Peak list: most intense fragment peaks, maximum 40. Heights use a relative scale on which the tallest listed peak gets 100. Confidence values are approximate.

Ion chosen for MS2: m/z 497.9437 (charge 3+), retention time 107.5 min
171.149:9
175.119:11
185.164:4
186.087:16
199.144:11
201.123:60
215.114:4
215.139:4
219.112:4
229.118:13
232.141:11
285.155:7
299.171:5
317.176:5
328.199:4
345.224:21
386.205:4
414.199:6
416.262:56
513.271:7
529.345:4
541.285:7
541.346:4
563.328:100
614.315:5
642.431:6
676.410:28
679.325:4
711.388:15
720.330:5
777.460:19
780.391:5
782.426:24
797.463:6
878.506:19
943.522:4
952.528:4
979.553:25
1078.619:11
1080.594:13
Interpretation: DIGQVTTTLFALGR
Match confidence: 99%
Modified residues: none | Precursor mass error: -0.0 ppm | Matched intensity: 77% | Neutral mass: 1490.809 Da | Order not shown by the fragments: D1-I2, G3-Q4
Peak annotations: 563.328 y5; 201.123 a2; 416.262 y4; 676.410 y6; 979.553 y9; 345.224 y3; 878.506 y8; 777.460 y7; 186.087 int GQ; 229.118 b2; 232.141 y2; 175.119 y1; 1078.619 y10; 513.271 b5; 285.155 int GQV; 414.199 b4; 299.171 int IGQ; 614.315 b6; 328.199 y3-NH3; 219.112 int FA; 386.205 a4; 215.139 int TL; 215.114 y2-NH3

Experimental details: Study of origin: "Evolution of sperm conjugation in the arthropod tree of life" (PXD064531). Sample conditions: organism: Cuerna striata; material: spermatostyles (pooled from several males); extract: SDS-PAGE gel slice, in-gel tryptic digest; fraction: gel slice 4. The digest was prepared with trypsin. Run on Orbitrap Fusion Lumos.